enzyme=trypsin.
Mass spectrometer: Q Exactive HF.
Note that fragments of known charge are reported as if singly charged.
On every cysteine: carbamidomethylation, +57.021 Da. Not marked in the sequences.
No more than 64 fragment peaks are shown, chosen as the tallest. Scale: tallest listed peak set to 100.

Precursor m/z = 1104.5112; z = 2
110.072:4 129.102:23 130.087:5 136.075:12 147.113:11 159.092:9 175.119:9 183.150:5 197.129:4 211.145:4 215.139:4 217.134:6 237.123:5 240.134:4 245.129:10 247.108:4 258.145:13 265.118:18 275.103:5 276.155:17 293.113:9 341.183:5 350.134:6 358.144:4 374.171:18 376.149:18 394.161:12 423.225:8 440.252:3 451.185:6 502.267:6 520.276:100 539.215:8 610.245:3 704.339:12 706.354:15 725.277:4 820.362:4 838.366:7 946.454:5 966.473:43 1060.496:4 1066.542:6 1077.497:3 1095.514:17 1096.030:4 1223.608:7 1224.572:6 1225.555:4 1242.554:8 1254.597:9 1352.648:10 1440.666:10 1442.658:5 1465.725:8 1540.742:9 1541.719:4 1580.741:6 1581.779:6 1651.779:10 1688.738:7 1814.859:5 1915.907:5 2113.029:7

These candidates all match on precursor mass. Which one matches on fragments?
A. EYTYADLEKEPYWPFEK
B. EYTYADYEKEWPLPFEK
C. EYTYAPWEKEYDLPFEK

A fits best. The matched b and y ions number 17 for A, 12 for B and 11 for C.

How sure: near certain, 99%
Fragment ions: y1 147.113, y2 276.155, y3 423.225, y4 520.276, y5 706.354, y7 966.473, y8 1095.514, y9 1223.608, y10 1352.648, y11 1465.725, y13 1651.779, y14 1814.859, y15 1915.907, b2 293.113, b3 394.161, b10 1242.554, b13 1688.738, y1-H2O 129.102, y1-NH3 130.087, y2-H2O 258.145, y4-H2O 502.267, y8-H2O 1077.497, b2-H2O 275.103, b3-H2O 376.149, b4-H2O 539.215, b5-H2O 610.245, b6-H2O 725.277, b7-H2O 838.366, a2 265.118, internal-PF-CO 217.134, internal-PF 245.129, internal-YAD 350.134, internal-PFE 374.171, internal-TYAD 451.185, internal-PYWPFE 820.362, immonium Y 136.075, immonium W 159.092